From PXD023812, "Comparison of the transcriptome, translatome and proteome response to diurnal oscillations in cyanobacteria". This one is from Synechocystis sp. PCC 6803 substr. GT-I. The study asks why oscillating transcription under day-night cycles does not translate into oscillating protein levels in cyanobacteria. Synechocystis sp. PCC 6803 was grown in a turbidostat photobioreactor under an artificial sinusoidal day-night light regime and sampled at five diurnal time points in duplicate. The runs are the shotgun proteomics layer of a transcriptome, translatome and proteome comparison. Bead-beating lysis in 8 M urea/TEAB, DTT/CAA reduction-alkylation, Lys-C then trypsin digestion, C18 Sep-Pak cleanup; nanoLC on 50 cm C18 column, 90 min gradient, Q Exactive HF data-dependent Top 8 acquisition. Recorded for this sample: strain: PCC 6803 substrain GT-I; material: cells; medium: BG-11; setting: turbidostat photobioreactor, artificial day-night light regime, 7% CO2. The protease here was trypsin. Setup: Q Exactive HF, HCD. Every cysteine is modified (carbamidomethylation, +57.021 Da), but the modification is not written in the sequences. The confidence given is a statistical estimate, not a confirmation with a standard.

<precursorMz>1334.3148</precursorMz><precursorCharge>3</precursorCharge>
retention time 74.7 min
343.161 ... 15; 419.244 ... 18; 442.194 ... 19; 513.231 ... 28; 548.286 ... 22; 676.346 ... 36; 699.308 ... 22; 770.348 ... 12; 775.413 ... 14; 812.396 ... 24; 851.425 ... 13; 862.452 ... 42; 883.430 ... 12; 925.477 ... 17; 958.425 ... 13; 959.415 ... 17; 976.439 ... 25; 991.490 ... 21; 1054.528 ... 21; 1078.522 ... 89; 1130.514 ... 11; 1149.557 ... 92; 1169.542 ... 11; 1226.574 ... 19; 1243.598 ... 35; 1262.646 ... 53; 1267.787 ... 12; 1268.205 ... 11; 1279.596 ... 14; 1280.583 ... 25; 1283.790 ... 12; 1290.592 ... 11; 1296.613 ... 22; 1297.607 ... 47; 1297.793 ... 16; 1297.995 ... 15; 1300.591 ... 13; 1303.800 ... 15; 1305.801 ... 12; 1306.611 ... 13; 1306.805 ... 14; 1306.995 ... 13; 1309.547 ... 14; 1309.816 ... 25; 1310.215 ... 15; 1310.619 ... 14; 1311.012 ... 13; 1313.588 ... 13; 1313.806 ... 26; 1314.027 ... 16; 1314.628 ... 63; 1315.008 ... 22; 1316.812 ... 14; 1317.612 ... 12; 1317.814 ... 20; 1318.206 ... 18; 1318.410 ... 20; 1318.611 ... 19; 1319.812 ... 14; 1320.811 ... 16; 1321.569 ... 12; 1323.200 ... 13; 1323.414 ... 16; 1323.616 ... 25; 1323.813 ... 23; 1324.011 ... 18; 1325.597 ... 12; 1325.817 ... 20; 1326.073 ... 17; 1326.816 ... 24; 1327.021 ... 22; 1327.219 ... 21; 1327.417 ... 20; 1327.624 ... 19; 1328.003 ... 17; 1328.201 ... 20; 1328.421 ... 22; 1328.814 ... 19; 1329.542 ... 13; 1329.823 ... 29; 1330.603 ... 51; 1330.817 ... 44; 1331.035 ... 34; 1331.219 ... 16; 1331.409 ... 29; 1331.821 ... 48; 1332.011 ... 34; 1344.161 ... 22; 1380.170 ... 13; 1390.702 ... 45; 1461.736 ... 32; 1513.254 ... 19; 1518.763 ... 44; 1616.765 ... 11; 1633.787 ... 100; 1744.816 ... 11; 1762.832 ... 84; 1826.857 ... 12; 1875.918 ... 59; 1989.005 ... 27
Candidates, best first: {"VENLSFGDNPGLAPSQEAWLLEN(+0.98)GAQLASESVQEMLR": "confident"}
Formula: C173H270N46O61S
Explained intensity: 49%
Backbone bonds with an ion: 22 of 36
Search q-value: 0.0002
Organism: Synechocystis sp.
Fragment matches: 343.161 [b(3)] | 419.244 [y(3)] | 442.194 [internal-PSQE] | 513.231 [internal-PSQEA] | 548.286 [y(4)] | 676.346 [y(5)] | 699.308 [internal-PSQEAW] | 775.413 [y(6)] | 862.452 [y(7)] | 958.425 [b(9)-H2O] | 959.415 [b(9)-NH3] | 976.439 [b(9)] | 991.490 [y(8)] | 1078.522 [y(9)] | 1130.514 [b(11)] | 1149.557 [y(10)] | 1226.574 [b(12)-NH3] | 1243.598 [b(12)] | 1262.646 [y(11)] | 1296.613 [b(13)-H2O] | 1297.607 [b(13)-NH3] | 1314.628 [b(13)] | 1344.161 [y(24)++] | 1390.702 [y(12)] | 1461.736 [y(13)] | 1513.254 [y(28)++] | 1518.763 [y(14)] | 1616.765 [y(15)-NH3] | 1633.787 [y(15)] | 1744.816 [y(16)-H2O] | 1762.832 [y(16)] | 1826.857 [b(18)] | 1875.918 [y(17)] | 1989.005 [y(18)]